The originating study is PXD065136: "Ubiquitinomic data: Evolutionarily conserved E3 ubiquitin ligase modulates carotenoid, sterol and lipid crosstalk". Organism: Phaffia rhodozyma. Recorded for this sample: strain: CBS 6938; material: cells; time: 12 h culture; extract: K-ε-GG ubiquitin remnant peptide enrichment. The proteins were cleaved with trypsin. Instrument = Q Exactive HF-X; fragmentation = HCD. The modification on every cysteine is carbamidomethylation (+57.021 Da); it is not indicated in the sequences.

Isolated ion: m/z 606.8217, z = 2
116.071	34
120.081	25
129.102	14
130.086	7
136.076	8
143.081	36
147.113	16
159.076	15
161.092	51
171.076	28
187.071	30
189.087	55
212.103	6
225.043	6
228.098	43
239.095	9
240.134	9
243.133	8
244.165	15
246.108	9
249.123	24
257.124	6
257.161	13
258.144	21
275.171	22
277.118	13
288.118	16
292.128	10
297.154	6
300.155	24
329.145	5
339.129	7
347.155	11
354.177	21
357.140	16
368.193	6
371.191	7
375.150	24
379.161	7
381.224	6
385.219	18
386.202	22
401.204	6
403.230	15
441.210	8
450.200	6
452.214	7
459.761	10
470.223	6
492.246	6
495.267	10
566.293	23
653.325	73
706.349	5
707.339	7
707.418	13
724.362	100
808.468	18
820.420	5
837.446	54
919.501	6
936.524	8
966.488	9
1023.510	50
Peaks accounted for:
147.113  y1
244.165  y2
381.224  y3
495.267  y4
707.418  y6
808.468  y7
936.524  y8
277.118  b2
129.102  y1-H2O
130.086  y1-NH3
919.501  y8-NH3
459.761  y8-H2O 2+
249.123  a2
120.081  imm F
Putative IDs:
#1 FEQTVINHPK	0.90
Modifications: none | Molecular formula: C55H85N15O16 | Theoretical neutral mass: 1211.6299 Da | Mass error: -0.8 ppm | Explained intensity: 16% | Bond coverage: 7 of 9 | Protein's organism: Phaffia rhodozyma | Neutral mass: 1211.629 Da
Probably co-isolated: STGELASYQQK/2 at m/z 606.30, with b2 189.087, b3 246.108, y2 275.171, b4 375.150, y3 403.230, y4 566.293, y5 653.325, y6 724.362, y7 837.446, y8 966.488, y9 1023.510